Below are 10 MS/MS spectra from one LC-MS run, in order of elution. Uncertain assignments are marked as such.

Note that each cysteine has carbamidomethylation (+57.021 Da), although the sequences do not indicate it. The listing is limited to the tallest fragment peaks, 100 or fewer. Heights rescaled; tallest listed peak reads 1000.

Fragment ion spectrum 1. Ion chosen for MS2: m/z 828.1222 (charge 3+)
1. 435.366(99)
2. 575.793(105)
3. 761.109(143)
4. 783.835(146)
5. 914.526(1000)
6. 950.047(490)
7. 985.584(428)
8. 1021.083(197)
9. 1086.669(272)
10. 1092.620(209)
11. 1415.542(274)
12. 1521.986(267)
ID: DSPAAAAAPDGATATKPKPPPIGPKR
Reliability: tentative, 60%
Precursor neutral mass: 2481.345 Da
Peaks accounted for: 914.53 [y18++] | 950.05 [y19++] | 1021.08 [y21++] | 1086.67 [y10]

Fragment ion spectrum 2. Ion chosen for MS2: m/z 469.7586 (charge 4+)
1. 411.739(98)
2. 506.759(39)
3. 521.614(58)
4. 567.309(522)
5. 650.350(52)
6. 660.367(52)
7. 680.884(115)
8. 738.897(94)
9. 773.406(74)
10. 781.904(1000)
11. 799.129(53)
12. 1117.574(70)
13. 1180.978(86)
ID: ITVSDNLPVDRHPEKR
Reliability: good, 90%
Precursor neutral mass: 1875.005 Da
Peaks accounted for: 411.74 [y6++] | 521.61 [y13+++] | 567.31 [y9++] | 680.88 [y11++] | 773.41 [y13-NH3++] | 781.90 [y13++]

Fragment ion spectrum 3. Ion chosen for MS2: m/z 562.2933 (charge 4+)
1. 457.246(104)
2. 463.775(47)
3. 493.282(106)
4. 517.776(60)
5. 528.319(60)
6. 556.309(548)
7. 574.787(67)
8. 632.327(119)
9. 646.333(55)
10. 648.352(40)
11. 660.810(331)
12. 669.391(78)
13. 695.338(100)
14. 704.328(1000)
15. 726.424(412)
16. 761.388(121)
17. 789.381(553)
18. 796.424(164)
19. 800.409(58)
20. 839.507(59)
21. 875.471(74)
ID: KAGAEVIGISGDDSASHKAFASK
Reliability: good, 90%
Precursor neutral mass: 2245.144 Da
Peaks accounted for: 457.25 [b5] | 463.78 [b10++] | 556.31 [b6] | 574.79 [y11++] | 660.81 [y13++] | 669.39 [b7] | 704.33 [y14++] | 726.42 [b8] | 789.38 [y16++] | 839.51 [b9] | 875.47 [y8]

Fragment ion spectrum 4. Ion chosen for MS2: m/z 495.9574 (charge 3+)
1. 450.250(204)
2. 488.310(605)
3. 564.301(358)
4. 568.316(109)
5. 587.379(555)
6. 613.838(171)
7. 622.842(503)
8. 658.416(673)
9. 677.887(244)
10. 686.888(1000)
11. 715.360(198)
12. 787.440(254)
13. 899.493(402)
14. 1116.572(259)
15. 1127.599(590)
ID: LKKAEEEAVEIVK
Reliability: firm, 99%
Precursor neutral mass: 1484.850 Da
Peaks accounted for: 450.25 [b8++] | 488.31 [y4] | 564.30 [b10++] | 587.38 [y5] | 613.84 [y11-H2O++] | 622.84 [y11++] | 658.42 [y6] | 677.89 [y12-H2O++] | 686.89 [y12++] | 899.49 [b8] | 1116.57 [y10] | 1127.60 [b10]

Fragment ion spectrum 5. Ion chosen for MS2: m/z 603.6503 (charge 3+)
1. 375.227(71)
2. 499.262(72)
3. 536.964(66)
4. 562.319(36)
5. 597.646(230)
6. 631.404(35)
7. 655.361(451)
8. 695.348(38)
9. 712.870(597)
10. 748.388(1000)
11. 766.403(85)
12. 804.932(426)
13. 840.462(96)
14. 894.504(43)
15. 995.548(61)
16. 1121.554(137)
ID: EALADGEKTKDYIVEK
Reliability: firm, 99%
Precursor neutral mass: 1807.929 Da
Peaks accounted for: 375.23 [y3] | 499.26 [y13+++] | 562.32 [y9++] | 597.65 [prec-H2O+++] | 655.36 [y11++] | 712.87 [y12++] | 748.39 [y13++] | 766.40 [y6] | 804.93 [y14++] | 840.46 [y15++] | 894.50 [y7] | 995.55 [y8]

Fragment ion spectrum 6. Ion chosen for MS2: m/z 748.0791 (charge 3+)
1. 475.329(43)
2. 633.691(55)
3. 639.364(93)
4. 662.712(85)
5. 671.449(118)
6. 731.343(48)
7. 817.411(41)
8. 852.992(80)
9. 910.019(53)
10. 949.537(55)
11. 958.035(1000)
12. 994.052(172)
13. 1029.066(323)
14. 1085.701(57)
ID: GQAAPDFTLKDQNGKPVSLKK
Reliability: tentative, 60%
Precursor neutral mass: 2241.215 Da
Peaks accounted for: 475.33 [y4] | 671.45 [y6] | 949.54 [y17-NH3++] | 958.04 [y17++] | 1029.07 [y19++]

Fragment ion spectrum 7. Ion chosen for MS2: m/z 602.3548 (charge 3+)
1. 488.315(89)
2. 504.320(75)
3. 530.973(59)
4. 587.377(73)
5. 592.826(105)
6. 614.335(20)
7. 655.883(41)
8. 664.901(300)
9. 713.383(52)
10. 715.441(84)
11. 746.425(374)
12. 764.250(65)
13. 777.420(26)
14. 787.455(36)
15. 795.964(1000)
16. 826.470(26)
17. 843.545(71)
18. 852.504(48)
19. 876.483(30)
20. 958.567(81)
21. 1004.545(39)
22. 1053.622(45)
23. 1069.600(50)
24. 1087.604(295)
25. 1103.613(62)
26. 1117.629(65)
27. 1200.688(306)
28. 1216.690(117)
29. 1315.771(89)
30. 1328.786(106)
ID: TIVYKIEDKQVIVEK
Reliability: firm, 99%
Precursor neutral mass: 1804.043 Da
Peaks accounted for: 488.32 [y4] | 504.32 [IVYK internal] | 587.38 [y5] | 655.88 [y11-H2O++] | 664.90 [y11++] | 715.44 [y6] | 746.43 [y12++] | 787.46 [y13-NH3++] | 795.96 [y13++] | 843.55 [y7] | 852.50 [y14++] | 958.57 [y8] | 1069.60 [y9-H2O] | 1087.60 [y9] | 1200.69 [y10] | 1328.79 [y11]

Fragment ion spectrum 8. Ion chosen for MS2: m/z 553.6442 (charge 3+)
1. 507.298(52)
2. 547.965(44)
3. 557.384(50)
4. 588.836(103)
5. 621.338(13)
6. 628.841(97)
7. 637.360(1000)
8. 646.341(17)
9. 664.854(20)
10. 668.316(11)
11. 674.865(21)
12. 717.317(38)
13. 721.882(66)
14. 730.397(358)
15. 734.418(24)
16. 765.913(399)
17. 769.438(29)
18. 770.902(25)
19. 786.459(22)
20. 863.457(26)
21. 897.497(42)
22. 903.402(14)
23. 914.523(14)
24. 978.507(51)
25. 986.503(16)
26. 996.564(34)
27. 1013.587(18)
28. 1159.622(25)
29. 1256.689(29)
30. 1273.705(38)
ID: KAWPYVQNDLRLR
Reliability: firm, 99%
Precursor neutral mass: 1657.911 Da
Peaks accounted for: 507.30 [y8++] | 547.97 [prec-NH3+++] | 557.38 [y4] | 588.84 [y9++] | 628.84 [y10-NH3++] | 637.36 [y10++] | 646.34 [b5] | 721.88 [y11-NH3++] | 730.40 [y11++] | 765.91 [y12++] | 769.44 [y6-NH3] | 786.46 [y6] | 897.50 [y7-NH3] | 914.52 [y7] | 996.56 [y8-NH3] | 1013.59 [y8] | 1159.62 [y9-NH3] | 1256.69 [y10-NH3] | 1273.71 [y10]

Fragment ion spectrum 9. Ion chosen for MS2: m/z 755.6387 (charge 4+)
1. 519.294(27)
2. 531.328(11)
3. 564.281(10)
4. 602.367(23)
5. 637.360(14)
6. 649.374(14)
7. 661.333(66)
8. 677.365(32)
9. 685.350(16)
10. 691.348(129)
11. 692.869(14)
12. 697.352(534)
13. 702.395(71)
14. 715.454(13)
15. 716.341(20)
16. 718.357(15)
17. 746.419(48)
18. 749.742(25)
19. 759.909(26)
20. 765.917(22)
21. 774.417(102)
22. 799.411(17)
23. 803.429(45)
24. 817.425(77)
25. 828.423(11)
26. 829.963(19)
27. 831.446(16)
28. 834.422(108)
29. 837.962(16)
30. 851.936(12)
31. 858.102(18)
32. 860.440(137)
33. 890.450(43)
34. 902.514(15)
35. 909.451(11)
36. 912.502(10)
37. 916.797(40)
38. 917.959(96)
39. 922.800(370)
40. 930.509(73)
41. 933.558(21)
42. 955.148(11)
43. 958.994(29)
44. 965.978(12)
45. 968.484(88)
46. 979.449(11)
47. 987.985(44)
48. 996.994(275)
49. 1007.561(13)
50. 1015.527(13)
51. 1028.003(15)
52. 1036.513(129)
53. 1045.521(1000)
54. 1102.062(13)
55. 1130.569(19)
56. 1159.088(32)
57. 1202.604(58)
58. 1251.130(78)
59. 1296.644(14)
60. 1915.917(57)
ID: VGPPPAPSGGLPGTDNSDQARDFALALKDR
Reliability: firm, 99%
Precursor neutral mass: 3018.526 Da
Peaks accounted for: 519.29 [b6] | 531.33 [y4] | 602.37 [y5] | 697.35 [y19+++] | 702.40 [y12++] | 715.45 [y6] | 759.91 [y13++] | 799.41 [b10-H2O] | 803.43 [y14++] | 817.43 [b10] | 834.42 [y24+++] | 851.94 [y15-NH3++] | 858.10 [y25+++] | 860.44 [y15++] | 890.45 [y26+++] | 902.51 [a11] | 909.45 [y16-NH3++] | 912.50 [b11-H2O] | 917.96 [y16++] | 922.80 [y27+++] | 930.51 [b11] | 933.56 [y8] | 955.15 [y28+++] | 968.48 [y17++] | 987.99 [y18-H2O++] | 996.99 [y18++] | 1036.51 [y19-H2O++] | 1045.52 [y19++] | 1102.06 [y20++] | 1130.57 [y21++] | 1159.09 [y22++] | 1202.60 [y23++] | 1251.13 [y24++]

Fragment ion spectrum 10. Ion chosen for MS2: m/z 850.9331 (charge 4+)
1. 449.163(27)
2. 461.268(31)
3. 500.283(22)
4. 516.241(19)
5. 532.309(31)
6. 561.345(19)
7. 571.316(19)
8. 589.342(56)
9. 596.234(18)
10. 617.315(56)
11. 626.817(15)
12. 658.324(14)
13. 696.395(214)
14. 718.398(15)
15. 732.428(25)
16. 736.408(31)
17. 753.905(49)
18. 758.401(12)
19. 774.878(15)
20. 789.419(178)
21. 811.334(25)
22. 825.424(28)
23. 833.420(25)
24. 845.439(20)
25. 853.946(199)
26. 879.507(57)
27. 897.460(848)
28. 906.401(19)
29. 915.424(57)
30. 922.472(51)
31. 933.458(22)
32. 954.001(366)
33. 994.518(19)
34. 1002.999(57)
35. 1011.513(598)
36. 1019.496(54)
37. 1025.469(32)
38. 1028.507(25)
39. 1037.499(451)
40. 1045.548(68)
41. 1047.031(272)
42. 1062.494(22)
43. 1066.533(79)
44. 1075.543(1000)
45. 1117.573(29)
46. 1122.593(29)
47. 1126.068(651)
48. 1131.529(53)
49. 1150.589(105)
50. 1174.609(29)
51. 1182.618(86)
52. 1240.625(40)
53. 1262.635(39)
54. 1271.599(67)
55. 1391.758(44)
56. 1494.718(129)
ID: LLGASFFDADLTGADLSEADLRGADFSLANVTK
Reliability: firm, 99%
Precursor neutral mass: 3399.703 Da
Peaks accounted for: 461.27 [y4] | 532.31 [y5] | 561.35 [a6] | 571.32 [b6-H2O] | 589.34 [b6] | 696.40 [y13++] | 718.40 [b7-H2O] | 732.43 [y7] | 736.41 [b7] | 753.91 [y14++] | 789.42 [y15++] | 833.42 [b8-H2O] | 845.44 [y16-NH3++] | 853.95 [y16++] | 879.51 [y8] | 897.46 [y17++] | 922.47 [b9] | 954.00 [y18++] | 994.52 [y9] | 1003.00 [y19-NH3++] | 1011.51 [y19++] | 1019.50 [b10-H2O] | 1037.50 [b10] | 1047.03 [y20++] | 1066.53 [y21-H2O++] | 1075.54 [y21++] | 1117.57 [y22-NH3++] | 1122.59 [y11] | 1126.07 [y22++] | 1150.59 [b11] | 1182.62 [y23++] | 1391.76 [y13] | 1494.72 [b15]

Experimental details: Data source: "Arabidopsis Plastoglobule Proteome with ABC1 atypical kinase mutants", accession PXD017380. The material is from Arabidopsis thaliana. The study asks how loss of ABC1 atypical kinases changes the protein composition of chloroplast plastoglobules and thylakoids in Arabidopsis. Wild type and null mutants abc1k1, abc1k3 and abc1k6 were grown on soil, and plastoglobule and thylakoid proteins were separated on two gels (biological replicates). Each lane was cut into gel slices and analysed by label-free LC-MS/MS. enzyme=trypsin. Spectra from Q Exactive.